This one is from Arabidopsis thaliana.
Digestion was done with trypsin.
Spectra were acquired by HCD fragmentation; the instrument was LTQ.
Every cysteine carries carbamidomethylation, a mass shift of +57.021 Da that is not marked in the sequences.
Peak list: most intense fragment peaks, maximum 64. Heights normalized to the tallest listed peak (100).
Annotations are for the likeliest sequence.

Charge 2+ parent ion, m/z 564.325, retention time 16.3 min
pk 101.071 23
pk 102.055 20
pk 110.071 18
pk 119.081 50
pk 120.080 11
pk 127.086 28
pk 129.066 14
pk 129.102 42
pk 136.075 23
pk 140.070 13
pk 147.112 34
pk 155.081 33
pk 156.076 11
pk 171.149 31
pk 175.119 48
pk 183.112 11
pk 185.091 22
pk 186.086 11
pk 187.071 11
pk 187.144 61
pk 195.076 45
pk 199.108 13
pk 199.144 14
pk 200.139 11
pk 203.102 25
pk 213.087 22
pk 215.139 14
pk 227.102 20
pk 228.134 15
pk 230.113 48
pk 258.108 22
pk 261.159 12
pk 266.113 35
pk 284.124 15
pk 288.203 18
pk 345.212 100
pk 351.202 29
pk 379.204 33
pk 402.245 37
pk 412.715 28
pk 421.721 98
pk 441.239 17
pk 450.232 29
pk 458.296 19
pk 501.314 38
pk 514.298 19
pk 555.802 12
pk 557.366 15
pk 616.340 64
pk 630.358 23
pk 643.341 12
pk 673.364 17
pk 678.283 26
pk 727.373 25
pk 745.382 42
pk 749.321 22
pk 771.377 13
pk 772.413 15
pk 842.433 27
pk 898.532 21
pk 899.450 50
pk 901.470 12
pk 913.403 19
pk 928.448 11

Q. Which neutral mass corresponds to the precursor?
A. Applying (m/z − 1.00728) × 2 yields 1126.635 Da.

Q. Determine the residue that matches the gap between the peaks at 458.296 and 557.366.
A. The spacing of 99.070 matches valine (V), whose residue mass is 99.068.

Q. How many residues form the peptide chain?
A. It contains 10 residues.

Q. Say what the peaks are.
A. 345.212 (y3), 230.113 (b2), 129.102 (y1-H2O), 147.112 (y1), 101.071 (imm(Q)), 213.087 (b2-NH3), 898.532 (y8), 458.296 (y4), 557.366 (y5)

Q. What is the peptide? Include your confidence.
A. TQQNVVIPTK
Match confidence: 99%
Could also be: none in contention

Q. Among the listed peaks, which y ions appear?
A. y1, y3, y4, y5 and y8.